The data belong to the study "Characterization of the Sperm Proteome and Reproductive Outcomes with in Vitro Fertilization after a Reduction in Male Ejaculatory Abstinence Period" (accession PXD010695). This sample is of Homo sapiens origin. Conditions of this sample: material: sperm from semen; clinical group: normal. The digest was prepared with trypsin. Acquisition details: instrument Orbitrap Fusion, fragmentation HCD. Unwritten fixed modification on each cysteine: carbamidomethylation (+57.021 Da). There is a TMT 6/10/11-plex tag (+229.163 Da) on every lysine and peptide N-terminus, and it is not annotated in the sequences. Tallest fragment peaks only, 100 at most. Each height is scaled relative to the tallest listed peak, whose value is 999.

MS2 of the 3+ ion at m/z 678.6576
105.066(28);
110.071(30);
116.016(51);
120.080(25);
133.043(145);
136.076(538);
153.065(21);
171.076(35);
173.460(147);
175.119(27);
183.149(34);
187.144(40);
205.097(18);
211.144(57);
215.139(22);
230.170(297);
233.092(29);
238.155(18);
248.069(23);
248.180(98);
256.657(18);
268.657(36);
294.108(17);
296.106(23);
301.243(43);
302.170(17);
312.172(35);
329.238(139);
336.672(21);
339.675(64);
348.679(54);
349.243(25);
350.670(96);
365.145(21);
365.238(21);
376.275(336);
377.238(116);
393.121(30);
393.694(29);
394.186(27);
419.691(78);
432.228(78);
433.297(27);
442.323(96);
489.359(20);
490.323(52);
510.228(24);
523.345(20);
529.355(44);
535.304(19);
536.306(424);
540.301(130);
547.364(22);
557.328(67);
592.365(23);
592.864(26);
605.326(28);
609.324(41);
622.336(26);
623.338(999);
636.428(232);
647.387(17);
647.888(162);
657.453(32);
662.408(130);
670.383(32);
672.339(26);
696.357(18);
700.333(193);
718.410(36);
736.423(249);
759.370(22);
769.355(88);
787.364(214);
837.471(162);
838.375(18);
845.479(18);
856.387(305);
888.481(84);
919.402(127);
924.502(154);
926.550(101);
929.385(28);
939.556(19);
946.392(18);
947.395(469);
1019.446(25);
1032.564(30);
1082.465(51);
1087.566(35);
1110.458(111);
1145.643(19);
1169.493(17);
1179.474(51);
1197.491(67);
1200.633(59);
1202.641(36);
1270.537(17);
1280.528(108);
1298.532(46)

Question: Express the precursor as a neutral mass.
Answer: The calculation (m/z − 1.00728) × 3 returns 2032.951 Da.

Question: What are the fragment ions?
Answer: y3 at 623.338 | immonium Y at 136.076 | b5 at 947.395 | y2 at 536.306 | y1 at 376.275 | intact tag at 230.170 | y4 at 736.423 | b4 at 787.364 | b3 at 700.333 | y5 at 837.471 | y6 at 924.502 | immonium C(cam) at 133.043 | b2 at 540.301 | a5 at 919.402 | b1 at 377.238 | b6 at 1110.458 | b8-H2O at 1280.528 | b4-H2O at 769.355 | b7 at 1197.491 | b7-H2O at 1179.474 | a6 at 1082.465 | b8 at 1298.532 | int. TL-CO at 187.144 | y4-H2O at 718.410 | y2++ at 268.657 | y3++ at 312.172 | y7 at 1087.566 | y3-H2O at 605.326 | b5-H2O at 929.385 | a3 at 672.339 | a1 at 349.243 | immonium F at 120.080 | int. CS at 248.069 | a4 at 759.370 | int. TL at 215.139 | a7 at 1169.493 | a8 at 1270.537 | int. STL at 302.170

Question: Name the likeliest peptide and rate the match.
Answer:
  FYCSCYSTLSCK (prob. 0.99)